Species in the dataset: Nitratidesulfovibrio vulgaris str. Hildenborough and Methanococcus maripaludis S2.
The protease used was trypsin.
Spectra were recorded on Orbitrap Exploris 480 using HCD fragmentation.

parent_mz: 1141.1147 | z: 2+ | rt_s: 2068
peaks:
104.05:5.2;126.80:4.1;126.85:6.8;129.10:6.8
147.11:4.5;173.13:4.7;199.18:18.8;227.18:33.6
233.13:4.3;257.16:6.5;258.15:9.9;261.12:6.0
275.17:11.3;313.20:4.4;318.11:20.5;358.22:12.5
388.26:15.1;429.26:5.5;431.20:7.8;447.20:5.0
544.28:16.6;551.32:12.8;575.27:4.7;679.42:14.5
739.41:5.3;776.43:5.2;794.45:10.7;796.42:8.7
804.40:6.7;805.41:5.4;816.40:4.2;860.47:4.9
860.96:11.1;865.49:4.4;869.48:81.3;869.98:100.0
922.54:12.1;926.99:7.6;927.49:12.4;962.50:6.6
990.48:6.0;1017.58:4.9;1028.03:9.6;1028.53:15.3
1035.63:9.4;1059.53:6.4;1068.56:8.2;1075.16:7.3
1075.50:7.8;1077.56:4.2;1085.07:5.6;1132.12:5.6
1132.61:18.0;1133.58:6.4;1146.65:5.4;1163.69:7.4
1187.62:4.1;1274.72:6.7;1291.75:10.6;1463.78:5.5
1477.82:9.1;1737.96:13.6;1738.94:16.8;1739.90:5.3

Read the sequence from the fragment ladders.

Precursor m/z 1141.1147, charge 2+, neutral mass 2280.215 Da.

Reading the y ions from the C-terminus, with water plus a proton (19.018) as the start:
y1 147.11: +128.09 = K
y2 275.17: +128.06 = Q
y3 388.26: +113.09 = L/I
y4 551.32: +163.06 = Y
y5 679.42: +128.10 = K
y6 794.45: +115.03 = D
y7 922.54: +128.09 = K
y8 1035.63: +113.09 = L/I
y9 1163.69: +128.06 = Q
y10 1291.75: +128.06 = Q
y11 1477.82: +186.07 = W
Difference between MH+ and the last y ion: 803.40 = a gap, not read here

Reading from the N-terminal end, the b series starts at a proton (1.007):
b2 227.18: +226.17 = perhaps L/I + L/I
b3 358.22: +131.04 = M
b4 429.26: +71.04 = A
b5 544.28: +115.02 = D
b7 804.40: +260.12 = a gap consistent with L/I + M(+15.99), or P + Y
b8 990.48: +186.08 = W

Reading, N- to C-terminus: <226.17>MAD<260.12>WQQLKDKYLQK (unresolved stretches are given as masses). Any L could be I.

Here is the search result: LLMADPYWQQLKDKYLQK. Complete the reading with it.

Gap 226.17 -> LL (226.168)
Gap 260.12 -> PY (260.116)
The whole peptide comes to 2280.198 Da, against 2280.215 measured.

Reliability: 99%
Labelled peaks:
104.05	immonium M
129.10	y1-H2O
147.11	y1
199.18	a2
227.18	b2
233.13	int(PY-CO)
257.16	y2-H2O
258.15	y2-NH3
261.12	int(PY)
275.17	y2
318.11	int(MAD)
358.22	b3
388.26	y3
429.26	b4
431.20	int(LMAD)
447.20	int(PYW)
544.28	b5
551.32	y4
575.27	int(PYWQ)
679.42	y5
739.41	y11²⁺
776.43	y6-H2O
794.45	y6
804.40	b7
816.40	int(PYWQQL)
860.47	y13-H2O²⁺
860.96	y13-NH3²⁺
869.48	y13²⁺
869.98	y13²⁺ isotope
922.54	y7
926.99	y14²⁺
927.49	y14²⁺ isotope
962.50	y15²⁺
990.48	b8
1028.03	y16²⁺
1028.53	y16²⁺ isotope
1035.63	y8
1132.61	precursor-NH3²⁺
1146.65	y9-NH3
1163.69	y9
1274.72	y10-NH3
1291.75	y10
1477.82	y11